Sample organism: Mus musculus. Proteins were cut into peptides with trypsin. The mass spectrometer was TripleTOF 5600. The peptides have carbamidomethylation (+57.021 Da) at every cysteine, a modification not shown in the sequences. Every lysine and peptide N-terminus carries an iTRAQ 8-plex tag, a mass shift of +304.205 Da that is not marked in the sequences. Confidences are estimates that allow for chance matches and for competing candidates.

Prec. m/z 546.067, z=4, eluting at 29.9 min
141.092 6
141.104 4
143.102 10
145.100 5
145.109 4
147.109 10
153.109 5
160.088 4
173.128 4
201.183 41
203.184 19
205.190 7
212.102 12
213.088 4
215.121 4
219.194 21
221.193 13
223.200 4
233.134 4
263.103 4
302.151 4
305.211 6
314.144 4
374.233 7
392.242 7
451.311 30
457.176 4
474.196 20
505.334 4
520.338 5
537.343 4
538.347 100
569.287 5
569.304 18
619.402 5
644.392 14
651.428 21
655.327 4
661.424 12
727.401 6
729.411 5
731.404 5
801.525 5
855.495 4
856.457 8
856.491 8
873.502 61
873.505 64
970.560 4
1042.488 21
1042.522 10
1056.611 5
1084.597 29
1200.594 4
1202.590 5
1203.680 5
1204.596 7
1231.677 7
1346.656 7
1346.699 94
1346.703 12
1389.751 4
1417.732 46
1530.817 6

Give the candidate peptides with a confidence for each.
{"SLRPDPNFDALISK": "near certain"}

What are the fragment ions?
int(PN) (212.102); int(PD) (213.088); int(FD) (263.103); whole tag (305.211); b1 (392.242); y1 (451.311); int(DPNF) (474.196); b2 (505.334); y2-H2O (520.338); y2 (538.347); b3-NH3 (644.392); y3 (651.428); b3 (661.424); b5-H2O (855.495); b5-NH3 (856.491); b5 (873.505); b6 (970.560); a7 (1056.611); b7 (1084.597); a8 (1203.680); b8 (1231.677); b9 (1346.699); b10 (1417.732); b11 (1530.817)